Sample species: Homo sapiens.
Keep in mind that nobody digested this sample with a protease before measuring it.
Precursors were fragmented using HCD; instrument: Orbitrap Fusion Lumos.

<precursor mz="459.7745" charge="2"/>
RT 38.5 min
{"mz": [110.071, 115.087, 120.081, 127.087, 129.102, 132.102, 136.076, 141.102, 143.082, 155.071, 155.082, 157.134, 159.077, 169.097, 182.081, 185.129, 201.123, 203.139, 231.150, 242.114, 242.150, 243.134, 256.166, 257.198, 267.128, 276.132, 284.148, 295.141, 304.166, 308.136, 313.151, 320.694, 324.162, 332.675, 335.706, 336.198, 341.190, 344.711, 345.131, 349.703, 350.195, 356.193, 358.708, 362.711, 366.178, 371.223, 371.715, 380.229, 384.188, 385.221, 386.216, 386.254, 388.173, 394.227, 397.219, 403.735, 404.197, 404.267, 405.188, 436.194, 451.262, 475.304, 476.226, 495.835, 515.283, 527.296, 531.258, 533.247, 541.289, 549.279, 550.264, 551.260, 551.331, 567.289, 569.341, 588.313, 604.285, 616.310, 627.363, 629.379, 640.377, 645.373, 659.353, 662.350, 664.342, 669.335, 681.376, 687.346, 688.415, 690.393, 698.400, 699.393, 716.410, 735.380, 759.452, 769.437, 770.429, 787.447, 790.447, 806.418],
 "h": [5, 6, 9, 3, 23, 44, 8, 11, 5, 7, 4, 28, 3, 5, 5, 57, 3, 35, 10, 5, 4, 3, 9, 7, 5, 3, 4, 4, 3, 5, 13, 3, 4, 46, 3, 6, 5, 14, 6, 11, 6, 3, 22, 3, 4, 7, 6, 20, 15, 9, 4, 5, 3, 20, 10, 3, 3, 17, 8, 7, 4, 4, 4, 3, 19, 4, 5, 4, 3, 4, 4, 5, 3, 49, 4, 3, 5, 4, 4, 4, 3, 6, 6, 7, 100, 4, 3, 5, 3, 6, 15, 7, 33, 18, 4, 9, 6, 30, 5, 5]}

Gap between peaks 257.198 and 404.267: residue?
The gap is 147.069, which matches phenylalanine (F), residue mass 147.068.

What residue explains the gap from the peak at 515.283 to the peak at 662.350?
Gap 147.067: phenylalanine (F), residue mass 147.068.

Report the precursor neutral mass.
A neutral mass of 917.534 Da follows from (m/z − 1.00728) × 2.

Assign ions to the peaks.
132.102 y_1 +L, 203.139 y_2 +A, 515.283 y_6, 662.350 y_7 +F, 790.447 y_8 +K, 257.198 b_2 +KK, 404.267 b_3 +F, 645.373 b_6 +PGS, 716.410 b_7 +A, 358.708 b_7++, 787.447 b_8 +A, 394.227 b_8++, 185.129 y_2-H2O, 256.166 y_3-H2O, 386.254 b_3-H2O, 627.363 b_6-H2O, 698.400 b_7-H2O, 349.703 b_7-H2O++, 350.195 b_7-NH3++, 769.437 b_8-H2O, 385.221 b_8-H2O++, 688.415 a_7, 759.452 a_8, 451.262 p-NH3++, 242.114 internal-PGS, 313.151 internal-PGSA, 384.188 internal-PGSAA, 120.081 immonium F

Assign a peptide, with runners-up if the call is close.
KKFPGSAAL
Estimated confidence: 0.99
Lower-ranked matches: none

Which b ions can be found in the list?
b2, b3, b6, b7 and b8.

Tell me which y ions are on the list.
y1, y2, y6, y7 and y8.

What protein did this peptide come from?
Death-inducer obliterator 1 (DIDO1, Q9BTC0), residues 626 to 634.

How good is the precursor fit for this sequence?
The deviation from the calculated m/z of 459.7740 is +1.1 ppm.